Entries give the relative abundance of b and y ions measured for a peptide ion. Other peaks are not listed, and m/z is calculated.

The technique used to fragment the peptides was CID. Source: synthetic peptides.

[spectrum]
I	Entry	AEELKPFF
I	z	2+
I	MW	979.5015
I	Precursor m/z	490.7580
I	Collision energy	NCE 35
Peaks
• mass=166.086, height=20.00 y1
• mass=201.087, height=49.00 b2
• mass=313.155, height=4.00 y2
• mass=326.197, height=10.00 y5++
• mass=330.130, height=18.01 b3
• mass=334.684, height=1.00 b6++
• mass=390.718, height=3.00 y6++
• mass=408.219, height=16.00 b7++
• mass=410.207, height=27.00 y3
• mass=443.214, height=23.00 b4
• mass=455.239, height=5.00 y7++
• mass=538.302, height=30.00 y4
• mass=571.309, height=11.00 b5
• mass=651.386, height=36.01 y5
• mass=668.361, height=3.00 b6
• mass=780.429, height=100.00 y6
• mass=815.430, height=34.01 b7

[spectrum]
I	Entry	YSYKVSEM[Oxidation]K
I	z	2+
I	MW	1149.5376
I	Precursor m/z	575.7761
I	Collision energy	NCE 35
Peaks
• mass=251.103, height=9.00 b2
• mass=294.148, height=18.99 y2
• mass=364.684, height=1.00 b6++
• mass=369.197, height=3.00 y6++
• mass=414.166, height=2.00 b3
• mass=423.191, height=1.00 y3
• mass=429.206, height=3.00 b7++
• mass=450.728, height=29.00 y7++
• mass=494.244, height=27.00 y8++
• mass=502.723, height=4.00 b8++
• mass=510.223, height=26.00 y4
• mass=542.261, height=6.00 b4
• mass=609.291, height=26.00 y5
• mass=641.329, height=12.00 b5
• mass=728.361, height=10.00 b6
• mass=737.386, height=100.00 y6
• mass=857.404, height=30.00 b7
• mass=900.450, height=16.00 y7
• mass=987.482, height=5.00 y8
• mass=1004.439, height=10.00 b8

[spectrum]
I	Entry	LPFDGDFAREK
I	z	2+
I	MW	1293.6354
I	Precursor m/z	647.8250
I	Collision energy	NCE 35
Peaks
• mass=211.144, height=3.00 b2
• mass=358.213, height=4.00 b3
• mass=411.709, height=15.00 y7++
• mass=432.257, height=3.00 y3
• mass=469.222, height=7.00 y8++
• mass=473.239, height=25.00 b4
• mass=503.294, height=5.00 y4
• mass=530.261, height=1.00 b5
• mass=542.757, height=27.00 y9++
• mass=574.772, height=8.00 b10++
• mass=591.283, height=100.00 y10++
• mass=650.362, height=4.00 y5
• mass=765.389, height=3.00 y6
• mass=822.410, height=35.01 y7
• mass=937.437, height=20.00 y8
• mass=1019.495, height=2.00 b9
• mass=1084.506, height=15.00 y9
• mass=1148.537, height=2.00 b10
• mass=1181.559, height=2.00 y10